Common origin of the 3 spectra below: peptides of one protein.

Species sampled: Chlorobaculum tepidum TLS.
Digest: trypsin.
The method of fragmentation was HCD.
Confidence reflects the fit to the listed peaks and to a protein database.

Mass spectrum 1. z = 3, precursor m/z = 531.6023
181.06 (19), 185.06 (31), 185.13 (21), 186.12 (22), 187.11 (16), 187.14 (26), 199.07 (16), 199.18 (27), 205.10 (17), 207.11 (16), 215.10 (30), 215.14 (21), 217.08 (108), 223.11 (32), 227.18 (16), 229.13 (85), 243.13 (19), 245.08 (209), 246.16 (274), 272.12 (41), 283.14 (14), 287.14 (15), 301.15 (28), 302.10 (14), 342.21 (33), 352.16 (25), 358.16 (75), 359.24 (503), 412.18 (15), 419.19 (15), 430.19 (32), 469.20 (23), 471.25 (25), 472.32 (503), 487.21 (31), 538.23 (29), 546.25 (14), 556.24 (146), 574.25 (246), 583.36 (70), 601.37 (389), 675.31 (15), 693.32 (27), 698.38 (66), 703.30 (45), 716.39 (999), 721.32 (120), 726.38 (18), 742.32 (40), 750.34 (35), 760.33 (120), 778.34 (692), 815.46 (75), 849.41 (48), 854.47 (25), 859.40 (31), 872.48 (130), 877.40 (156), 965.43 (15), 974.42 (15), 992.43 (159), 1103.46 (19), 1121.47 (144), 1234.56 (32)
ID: KGDEGSFGVDELIAR (prob. 99%)
Assignments: y6+ (716.39), b8+ (778.34), y3+ (359.24), y4+ (472.32), y5+ (601.37), y2+ (246.16), b6+ (574.25), internal DE (245.08), b10+ (992.43), b9+ (877.40), b6-H2O+ (556.24), b11+ (1121.47), y8+ (872.48), b7+ (721.32), b8-H2O+ (760.33), internal DE-CO (217.08), y2-NH3+ (229.13), internal DEL (358.16), y7+ (815.46), y5-H2O+ (583.36), y6-H2O+ (698.38), a9+ (849.41), b7-H2O+ (703.30), internal GVD (272.12), a8+ (750.34), y3-NH3+ (342.21), b4+ (430.19), b12+ (1234.56), b5+ (487.21), b9-H2O+ (859.40), internal VD (215.10), b3+ (301.15), internal LI-CO (199.18), a7+ (693.32), internal DELI (471.25), b7-H2O++ (352.16), y8-H2O+ (854.47), b5-H2O+ (469.20), b2+ (186.12), internal EL-CO (215.14), internal IA (185.13), b11-H2O+ (1103.46), internal EL (243.13), internal FG (205.10), internal VD-CO (187.11), internal LI (227.18), b10-H2O+ (974.42), b4-H2O+ (412.18), internal FGVD (419.19), internal GDE (302.10), b3-H2O+ (283.14), a6+ (546.25)

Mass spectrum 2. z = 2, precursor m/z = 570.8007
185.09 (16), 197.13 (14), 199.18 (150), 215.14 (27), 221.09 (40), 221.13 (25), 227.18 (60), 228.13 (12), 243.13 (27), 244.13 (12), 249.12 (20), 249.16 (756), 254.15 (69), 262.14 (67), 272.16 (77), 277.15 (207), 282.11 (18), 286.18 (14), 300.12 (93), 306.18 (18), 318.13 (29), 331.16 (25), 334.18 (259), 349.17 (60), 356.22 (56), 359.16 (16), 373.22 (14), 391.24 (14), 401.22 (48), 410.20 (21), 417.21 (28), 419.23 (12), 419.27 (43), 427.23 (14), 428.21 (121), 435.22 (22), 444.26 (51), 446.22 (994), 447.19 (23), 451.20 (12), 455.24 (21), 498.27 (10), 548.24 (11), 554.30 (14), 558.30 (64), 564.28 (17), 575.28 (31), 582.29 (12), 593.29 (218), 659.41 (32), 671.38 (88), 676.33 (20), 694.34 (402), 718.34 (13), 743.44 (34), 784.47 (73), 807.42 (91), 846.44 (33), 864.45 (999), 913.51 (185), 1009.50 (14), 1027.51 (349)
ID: IYGITFPSDK (prob. 99%)
Assignments: y8+ (864.45), y4+ (446.22), a2+ (249.16), y6+ (694.34), y9+ (1027.51), b3+ (334.18), y5+ (593.29), b2+ (277.15), y4-H2O+ (428.21), internal PSD (300.12), y7+ (807.42), internal GIT (272.16), internal GIT-H2O (254.15), y2+ (262.14), y3+ (349.17), internal YG (221.09), y8-H2O+ (846.44), y5-H2O+ (575.28), internal IT (215.14), y3-H2O+ (331.16), internal TF-CO (221.13), internal FPSD (447.19), internal YGIT (435.22), y6-H2O+ (676.33), internal TF (249.12), a3+ (306.18), internal PSD-H2O (282.11), internal PS (185.09), y9-H2O+ (1009.50), internal IT-H2O (197.13), y2-H2O+ (244.13), internal GITF (419.23)
Further peaks fit a co-eluting peptide: LIEIINPTAR [z=2] - b2+ (227.18), b3+ (356.22), y4+ (444.26), y5+ (558.30), y6+ (671.38), y7+ (784.47), y8+ (913.51)

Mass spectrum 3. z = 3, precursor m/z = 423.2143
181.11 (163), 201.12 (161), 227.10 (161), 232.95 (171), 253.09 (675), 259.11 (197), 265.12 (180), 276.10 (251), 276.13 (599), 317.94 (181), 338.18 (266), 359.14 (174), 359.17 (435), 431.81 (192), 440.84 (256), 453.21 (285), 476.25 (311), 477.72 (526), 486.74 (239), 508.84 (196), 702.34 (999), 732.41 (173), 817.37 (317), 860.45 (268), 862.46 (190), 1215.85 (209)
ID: LSLHDPENQSK (prob. 99%)
Assignments: y6+ (702.34), y8++ (477.72), y7+ (817.37), y4+ (476.25), internal SLHD (453.21), internal SLH (338.18), b2+ (201.12)

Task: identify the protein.
Threonine--tRNA ligase (thrS, Q8KAN0).

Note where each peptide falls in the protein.
IYGITFPSDK (228-237), LSLHDPENQSK (437-447), KGDEGSFGVDELIAR (634-648).

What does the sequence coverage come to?
The covered part amounts to 36 of 657 residues (5%).